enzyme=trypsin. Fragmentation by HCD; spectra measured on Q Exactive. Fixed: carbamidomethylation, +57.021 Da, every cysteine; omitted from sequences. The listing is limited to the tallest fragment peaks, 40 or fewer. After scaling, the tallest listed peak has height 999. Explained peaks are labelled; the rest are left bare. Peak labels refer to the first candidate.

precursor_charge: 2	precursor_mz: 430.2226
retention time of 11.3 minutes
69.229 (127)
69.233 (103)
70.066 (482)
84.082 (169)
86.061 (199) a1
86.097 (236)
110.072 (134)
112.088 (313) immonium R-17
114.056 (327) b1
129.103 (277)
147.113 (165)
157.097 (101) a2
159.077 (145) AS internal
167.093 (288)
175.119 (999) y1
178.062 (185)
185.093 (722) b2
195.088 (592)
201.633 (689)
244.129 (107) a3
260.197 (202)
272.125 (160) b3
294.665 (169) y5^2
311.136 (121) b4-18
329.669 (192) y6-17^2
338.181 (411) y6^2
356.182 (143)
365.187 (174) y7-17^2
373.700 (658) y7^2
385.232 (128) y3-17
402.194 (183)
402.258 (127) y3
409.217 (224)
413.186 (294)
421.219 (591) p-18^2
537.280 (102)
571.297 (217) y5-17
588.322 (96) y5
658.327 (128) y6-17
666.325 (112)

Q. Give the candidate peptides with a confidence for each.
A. [Acetyl]-AASGEARR
Reliability: near certain
Also possible: none close

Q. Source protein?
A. Dihydropteridine reductase (Qdpr, Q8BVI4), residues 2 to 9.